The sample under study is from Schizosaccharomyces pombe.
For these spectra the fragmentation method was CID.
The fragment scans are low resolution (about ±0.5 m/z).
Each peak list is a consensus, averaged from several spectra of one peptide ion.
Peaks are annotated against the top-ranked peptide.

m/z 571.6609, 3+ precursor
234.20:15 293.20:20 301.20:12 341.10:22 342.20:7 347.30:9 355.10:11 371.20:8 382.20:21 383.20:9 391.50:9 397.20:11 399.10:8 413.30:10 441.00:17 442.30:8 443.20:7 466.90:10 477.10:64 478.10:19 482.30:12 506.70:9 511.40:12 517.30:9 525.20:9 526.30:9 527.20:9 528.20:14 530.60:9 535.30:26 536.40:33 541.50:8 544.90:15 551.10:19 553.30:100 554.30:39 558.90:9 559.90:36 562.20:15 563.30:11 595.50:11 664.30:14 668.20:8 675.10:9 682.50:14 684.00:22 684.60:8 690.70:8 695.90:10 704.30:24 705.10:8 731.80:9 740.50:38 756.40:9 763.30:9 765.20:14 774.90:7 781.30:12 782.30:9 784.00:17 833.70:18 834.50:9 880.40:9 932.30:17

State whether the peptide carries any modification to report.
None.

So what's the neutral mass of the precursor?
Mass (neutral) 1711.961 Da, computed as (m/z − 1.00728) × 3.

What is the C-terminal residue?
Lysine, K.

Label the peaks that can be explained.
y2 +SK	234.20
y3 +L	347.30
y6 +DEL	704.30
y8++ +VE	466.90
y10++ +SV	559.90
y14++	765.20
b5	482.30
b6 +L	595.50
b7 +S	682.50
b8++ +V	391.50
b9++ +V	441.00
b13++	684.00
b14++ +L	740.50
b15++ +S	784.00
y4-H2O	442.30
b15-H2O++	774.90

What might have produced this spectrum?
IASPLLSVVEDELLSK (very strong)

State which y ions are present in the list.
y2, y3, y6, y8, y10 and y14.

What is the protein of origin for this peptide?
Cullin-3 (cul3, Q09760), residues 279 to 294.

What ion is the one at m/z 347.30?
What appears at m/z 347.30 is y3, namely the last 3 residues (LSK), charge 1+.